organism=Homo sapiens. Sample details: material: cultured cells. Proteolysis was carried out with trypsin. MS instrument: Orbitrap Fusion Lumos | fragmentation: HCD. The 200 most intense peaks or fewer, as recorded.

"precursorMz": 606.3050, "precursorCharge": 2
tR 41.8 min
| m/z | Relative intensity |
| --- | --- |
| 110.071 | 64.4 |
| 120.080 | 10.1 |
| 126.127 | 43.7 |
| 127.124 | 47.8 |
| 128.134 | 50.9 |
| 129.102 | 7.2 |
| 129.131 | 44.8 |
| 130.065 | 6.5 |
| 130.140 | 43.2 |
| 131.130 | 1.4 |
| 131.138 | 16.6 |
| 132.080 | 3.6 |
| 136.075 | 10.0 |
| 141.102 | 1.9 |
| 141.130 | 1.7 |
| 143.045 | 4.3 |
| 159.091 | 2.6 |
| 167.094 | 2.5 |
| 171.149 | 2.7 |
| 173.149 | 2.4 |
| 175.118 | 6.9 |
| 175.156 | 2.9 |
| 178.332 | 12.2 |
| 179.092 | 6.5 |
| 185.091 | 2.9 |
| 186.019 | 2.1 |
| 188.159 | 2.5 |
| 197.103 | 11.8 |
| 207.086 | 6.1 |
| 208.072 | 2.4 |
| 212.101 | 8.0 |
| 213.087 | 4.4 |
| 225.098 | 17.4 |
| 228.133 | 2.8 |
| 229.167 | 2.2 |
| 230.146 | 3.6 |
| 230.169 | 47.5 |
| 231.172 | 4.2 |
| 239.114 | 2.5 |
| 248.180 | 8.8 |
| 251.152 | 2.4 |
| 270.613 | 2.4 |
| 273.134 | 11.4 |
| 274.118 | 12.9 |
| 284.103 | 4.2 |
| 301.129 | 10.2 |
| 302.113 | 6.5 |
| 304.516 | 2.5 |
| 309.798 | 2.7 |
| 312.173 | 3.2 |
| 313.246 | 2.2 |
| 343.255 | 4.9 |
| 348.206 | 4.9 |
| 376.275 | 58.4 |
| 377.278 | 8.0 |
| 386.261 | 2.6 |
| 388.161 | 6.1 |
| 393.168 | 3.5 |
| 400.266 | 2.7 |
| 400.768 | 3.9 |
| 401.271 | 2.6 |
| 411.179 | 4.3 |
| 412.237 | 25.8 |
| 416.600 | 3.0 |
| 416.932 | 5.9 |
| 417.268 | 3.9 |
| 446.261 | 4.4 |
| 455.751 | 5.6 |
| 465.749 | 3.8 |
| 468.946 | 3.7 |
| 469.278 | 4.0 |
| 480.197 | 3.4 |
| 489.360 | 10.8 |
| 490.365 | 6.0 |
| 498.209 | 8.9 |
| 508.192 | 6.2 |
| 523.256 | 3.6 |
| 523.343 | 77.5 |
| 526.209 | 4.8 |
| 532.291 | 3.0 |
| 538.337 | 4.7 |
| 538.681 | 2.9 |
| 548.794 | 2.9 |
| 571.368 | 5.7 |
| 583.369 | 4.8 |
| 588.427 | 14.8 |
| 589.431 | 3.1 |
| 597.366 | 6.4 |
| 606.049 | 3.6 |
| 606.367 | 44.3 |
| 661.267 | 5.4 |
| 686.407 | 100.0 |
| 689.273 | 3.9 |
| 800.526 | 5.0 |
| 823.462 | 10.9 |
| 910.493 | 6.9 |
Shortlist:
1) DWSHYFK[TMT6plex]: 0.99
Mods: a TMT 6/10/11-plex tag on K7
Molecular formula: C56[13C]4H79N12[15N]O14
Calculated mass: 1210.5974 Da
Mass error: -1.6 ppm
Explained intensity: 73%
Backbone bonds with an ion: 6 of 6
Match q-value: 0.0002
Source protein: Keratin, type I cytoskeletal 18 (KRT18, P05783)
Taxon: Homo sapiens
Stretches of unproven order: none
Labelled peaks: immonium H 110.071; immonium F 120.080; tag reporter 126.127; tag reporter 127.124; tag reporter 128.134; tag reporter 129.131; tag reporter 130.140; tag reporter 131.130; tag reporter 131.138; immonium Y 136.075; immonium W 159.091; SH-CO internal 197.103; SH-H2O internal 207.086; SH internal 225.098; whole tag 230.169; whole tag iso1 231.172; HY-CO internal 273.134; a2 274.118; b2-H2O 284.103; HY internal 301.129; b2 302.113; y1 376.275; y1 iso1 377.278; SHY internal 388.161; WSH-H2O internal 393.168; WSH internal 411.179; y4++ 412.237; y5++ 455.751; a4 498.209; b4-H2O 508.192; y2 523.343; b4 526.209; y6++ 548.794; a5 661.267; y3 686.407; b5 689.273; y4 823.462; y5 910.493